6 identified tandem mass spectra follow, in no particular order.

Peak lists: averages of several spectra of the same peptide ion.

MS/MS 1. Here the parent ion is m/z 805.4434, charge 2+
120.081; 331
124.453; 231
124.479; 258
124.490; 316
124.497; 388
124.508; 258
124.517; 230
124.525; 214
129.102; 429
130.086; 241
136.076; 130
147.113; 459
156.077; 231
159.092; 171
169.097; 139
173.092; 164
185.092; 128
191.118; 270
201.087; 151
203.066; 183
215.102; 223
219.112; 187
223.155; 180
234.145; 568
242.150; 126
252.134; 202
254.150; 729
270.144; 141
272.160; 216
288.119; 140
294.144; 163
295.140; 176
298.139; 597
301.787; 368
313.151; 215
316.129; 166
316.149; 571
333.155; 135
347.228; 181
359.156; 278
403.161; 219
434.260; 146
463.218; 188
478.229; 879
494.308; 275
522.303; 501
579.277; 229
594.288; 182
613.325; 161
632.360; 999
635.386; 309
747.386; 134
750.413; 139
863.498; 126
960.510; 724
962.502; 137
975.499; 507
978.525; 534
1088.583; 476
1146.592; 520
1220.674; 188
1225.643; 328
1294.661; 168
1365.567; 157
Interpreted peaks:
* 129.102 = y1-H2O
* 130.086 = y1-NH3
* 147.113 = y1
* 173.092 = b2
* 234.145 = y2
* 254.150 = b3-H2O
* 272.160 = b3
* 347.228 = y3
* 434.260 = y4
* 494.308 = a5
* 522.303 = b5
* 613.325 = y11++
* 632.360 = y6
* 635.386 = b6
* 747.386 = y7
* 750.413 = b7
* 863.498 = b8
* 960.510 = b9-H2O
* 975.499 = y9
* 978.525 = b9
* 1088.583 = y10
* 1225.643 = y11
Top candidate: ATVLHIDIDPTSISK
ID confidence: confident
Formula: C71H120N18O24
Theoretical neutral mass: 1608.8723 Da
Organism: Escherichia coli

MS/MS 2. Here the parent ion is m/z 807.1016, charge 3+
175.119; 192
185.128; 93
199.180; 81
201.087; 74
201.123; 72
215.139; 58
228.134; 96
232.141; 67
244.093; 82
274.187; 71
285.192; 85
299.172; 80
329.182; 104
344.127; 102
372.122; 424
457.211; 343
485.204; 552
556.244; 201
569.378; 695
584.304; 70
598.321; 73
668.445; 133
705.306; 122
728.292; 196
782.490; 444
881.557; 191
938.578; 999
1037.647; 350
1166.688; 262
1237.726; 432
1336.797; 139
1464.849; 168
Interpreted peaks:
* 175.119 = y1
* 228.134 = internal GAV
* 244.093 = internal ADG
* 274.187 = y2
* 285.192 = y5++
* 299.172 = internal GAVA
* 344.127 = a3
* 372.122 = b3
* 457.211 = a4
* 485.204 = b4
* 556.244 = b5
* 569.378 = y5
* 668.445 = y6
* 728.292 = b7
Top candidate: C[Pyro-carbamidomethyl]DLIADGIIGAVAEVGVN[Deamidated]VPVVVR
ID confidence: probable
Theoretical neutral mass: 2418.2828 Da
Organism: Escherichia coli

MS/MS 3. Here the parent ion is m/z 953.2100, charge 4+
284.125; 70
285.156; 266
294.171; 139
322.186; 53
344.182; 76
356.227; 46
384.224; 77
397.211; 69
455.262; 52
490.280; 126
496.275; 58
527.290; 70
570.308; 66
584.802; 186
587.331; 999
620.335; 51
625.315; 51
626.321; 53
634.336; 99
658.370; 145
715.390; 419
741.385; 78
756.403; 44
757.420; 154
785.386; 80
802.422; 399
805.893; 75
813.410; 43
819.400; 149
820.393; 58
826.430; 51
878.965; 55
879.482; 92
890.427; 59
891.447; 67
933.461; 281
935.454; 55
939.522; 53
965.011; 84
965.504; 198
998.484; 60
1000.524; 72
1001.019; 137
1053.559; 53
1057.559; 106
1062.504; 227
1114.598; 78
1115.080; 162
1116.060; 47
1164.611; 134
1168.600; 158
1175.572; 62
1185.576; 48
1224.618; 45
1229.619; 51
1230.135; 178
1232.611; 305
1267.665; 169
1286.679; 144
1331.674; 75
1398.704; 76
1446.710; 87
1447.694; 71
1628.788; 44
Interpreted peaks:
* 285.156 = b3
* 294.171 = y5++
* 322.186 = y2
* 344.182 = internal TEL
* 356.227 = a4
* 384.224 = b4
* 455.262 = b5
* 490.280 = y4
* 527.290 = b10++
* 570.308 = y5-NH3
* 584.802 = b11++
* 587.331 = y5
* 634.336 = b12++
* 658.370 = y6
* 715.390 = y7
* 741.385 = b14-H2O++
* 785.386 = y8-NH3
* 802.422 = y8
* 805.893 = b15-H2O++
* 826.430 = b8
* 890.427 = y17++
* 891.447 = b17-NH3++
* 933.461 = y9
* 935.454 = y35++++
* 939.522 = b9
* 1053.559 = b10
* 1062.504 = y10
* 1168.600 = b11
* 1175.572 = y11
* 1232.611 = y12
* 1267.665 = b12
* 1331.674 = y13
* 1398.704 = b13
* 1446.710 = y14
* 1447.694 = y14 13C
* 1628.788 = b15
Top candidate: AVNVAKENLNDVMTELGMTEGFDVGLEMSGAPPAFR
ID confidence: confident
Formula: C164H261N43O55S3
Theoretical neutral mass: 3808.8110 Da

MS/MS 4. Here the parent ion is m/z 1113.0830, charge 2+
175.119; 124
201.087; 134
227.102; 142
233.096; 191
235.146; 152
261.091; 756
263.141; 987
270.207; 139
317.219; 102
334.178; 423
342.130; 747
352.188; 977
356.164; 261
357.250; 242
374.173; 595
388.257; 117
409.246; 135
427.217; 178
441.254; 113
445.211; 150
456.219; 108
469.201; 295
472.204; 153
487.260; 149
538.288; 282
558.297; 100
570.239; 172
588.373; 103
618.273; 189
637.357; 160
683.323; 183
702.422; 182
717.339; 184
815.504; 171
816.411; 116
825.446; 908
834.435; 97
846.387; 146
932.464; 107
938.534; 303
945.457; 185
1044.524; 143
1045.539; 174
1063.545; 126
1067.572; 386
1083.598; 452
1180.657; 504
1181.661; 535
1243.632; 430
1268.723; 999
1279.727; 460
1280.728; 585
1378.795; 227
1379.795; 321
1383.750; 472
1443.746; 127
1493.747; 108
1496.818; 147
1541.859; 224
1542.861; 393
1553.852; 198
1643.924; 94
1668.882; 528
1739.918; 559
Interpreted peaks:
* 357.250 = y3
* 570.239 = b5
* 683.323 = b6
* 846.387 = b7
* 945.457 = b8
* 1044.524 = b9
* 1045.539 = b9 13C
* 1181.661 = y11
* 1280.728 = y12
* 1379.795 = y13
* 1542.861 = y14
Top candidate: DLPEDIYVVIEIPAN[Deamidated]ADPIK
ID confidence: probable
Formula: C102H161N21O34
Theoretical neutral mass: 2224.1515 Da
Organism: Escherichia coli

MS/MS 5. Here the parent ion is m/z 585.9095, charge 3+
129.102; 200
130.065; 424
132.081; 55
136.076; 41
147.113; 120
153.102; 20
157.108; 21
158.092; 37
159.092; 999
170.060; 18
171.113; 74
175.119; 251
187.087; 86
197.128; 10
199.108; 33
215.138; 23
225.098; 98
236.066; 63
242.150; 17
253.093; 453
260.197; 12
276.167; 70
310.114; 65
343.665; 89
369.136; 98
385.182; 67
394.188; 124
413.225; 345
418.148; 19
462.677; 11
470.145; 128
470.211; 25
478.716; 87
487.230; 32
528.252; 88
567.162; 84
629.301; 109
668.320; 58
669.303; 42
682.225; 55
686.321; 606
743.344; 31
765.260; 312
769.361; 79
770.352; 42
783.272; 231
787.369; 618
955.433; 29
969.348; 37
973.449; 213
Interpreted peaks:
* 157.108 = y1-H2O
* 158.092 = y1-NH3
* 159.092 = imm(W)
* 171.113 = internal PT-CO
* 175.119 = y1
* 199.108 = internal PT
* 225.098 = a2
* 253.093 = b2
* 276.167 = y2
* 310.114 = b3
* 343.665 = y6++
* 385.182 = y7-H2O++
* 394.188 = y7++
* 413.225 = y3
* 470.145 = b4
* 478.716 = y8-NH3++
* 487.230 = y8++
* 528.252 = y4
* 567.162 = b5-H2O
* 629.301 = y5
* 682.225 = b6
* 686.321 = y6
* 765.260 = b7-H2O
* 769.361 = y7-H2O
* 770.352 = y7-H2O 13C
* 783.272 = b7
* 787.369 = y7
* 955.433 = y8-H2O
* 969.348 = b8
* 973.449 = y8
Top candidate: DHGC[Carbamidomethyl]DPTWTGTDHTR
ID confidence: confident
Formula: C71H102N24O27S
Theoretical neutral mass: 1754.7067 Da
Organism: Escherichia coli

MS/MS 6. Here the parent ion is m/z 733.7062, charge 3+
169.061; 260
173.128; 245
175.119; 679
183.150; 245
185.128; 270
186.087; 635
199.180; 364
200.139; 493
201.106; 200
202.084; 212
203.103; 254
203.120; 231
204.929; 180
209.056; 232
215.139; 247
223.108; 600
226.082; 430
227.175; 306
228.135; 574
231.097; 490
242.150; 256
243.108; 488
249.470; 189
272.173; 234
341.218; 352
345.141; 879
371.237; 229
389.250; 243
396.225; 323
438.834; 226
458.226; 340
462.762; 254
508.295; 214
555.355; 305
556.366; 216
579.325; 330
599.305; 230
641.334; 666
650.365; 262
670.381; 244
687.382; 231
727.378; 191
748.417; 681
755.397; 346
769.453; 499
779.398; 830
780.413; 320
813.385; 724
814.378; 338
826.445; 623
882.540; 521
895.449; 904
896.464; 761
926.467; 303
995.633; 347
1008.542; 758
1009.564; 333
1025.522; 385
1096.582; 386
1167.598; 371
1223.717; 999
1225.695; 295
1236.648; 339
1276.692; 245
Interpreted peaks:
* 169.061 = b2-NH3
* 175.119 = y1
* 186.087 = b2
* 228.135 = internal GGL
* 242.150 = internal AAV
* 341.218 = internal AVIG
* 371.237 = y3-H2O
* 389.250 = y3
* 641.334 = y5
* 813.385 = y7
* 814.378 = y7 13C
* 926.467 = y8
* 1025.522 = y9
* 1096.582 = y10
* 1167.598 = y11
Top candidate: ANYGGLDVEIAAVIGN[Deamidated]HDTLR
ID confidence: probable
Formula: C95H151N27O33
Theoretical neutral mass: 2198.0968 Da
Organism: Escherichia coli

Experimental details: The biological source of the sample is Escherichia coli. Fragmented using HCD.